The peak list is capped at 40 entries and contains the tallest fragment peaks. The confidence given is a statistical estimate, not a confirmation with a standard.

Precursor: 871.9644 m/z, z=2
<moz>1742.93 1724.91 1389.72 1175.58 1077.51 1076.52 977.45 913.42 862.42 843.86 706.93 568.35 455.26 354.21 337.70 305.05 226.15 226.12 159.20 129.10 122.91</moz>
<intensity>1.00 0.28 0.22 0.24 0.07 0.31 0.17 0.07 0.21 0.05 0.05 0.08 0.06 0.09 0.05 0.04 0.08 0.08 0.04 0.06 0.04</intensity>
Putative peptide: KPQTIVVDATNC[+57.0215]IAGR [fairly high]
Mods: carbamidomethylation on C12 | Elemental formula: C73H127N23O24S | Calculated monoisotopic mass: 1741.9145 Da | Cleavages seen: 7 of 15 | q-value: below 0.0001 | Source protein: Large ribosomal subunit protein uL13 (rpl13p, A0A060HEZ5) | Residues: 9-24 | Taxon: Nitrososphaera viennensis
Identified fragments: 226.12 internal PQ, 226.15 b2+, 354.21 b3+, 455.26 b4+, 568.35 b5+, 862.42 y8+, 977.45 y9+, 1076.52 y10+, 1175.58 y11+, 1389.72 y13+, 1742.93 precursor+

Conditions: Species of origin: Nitrososphaera viennensis EN76. The sample: strain: EN76; material: cells; treatment: copper limitation (TETA chelator); time: 13 days; extract: TRIzol protein extract. Protease used: trypsin. These spectra were measured on Q Exactive Plus. The peak lists were processed by MaxQuant, which moves fragments of known charge to their 1+ m/z.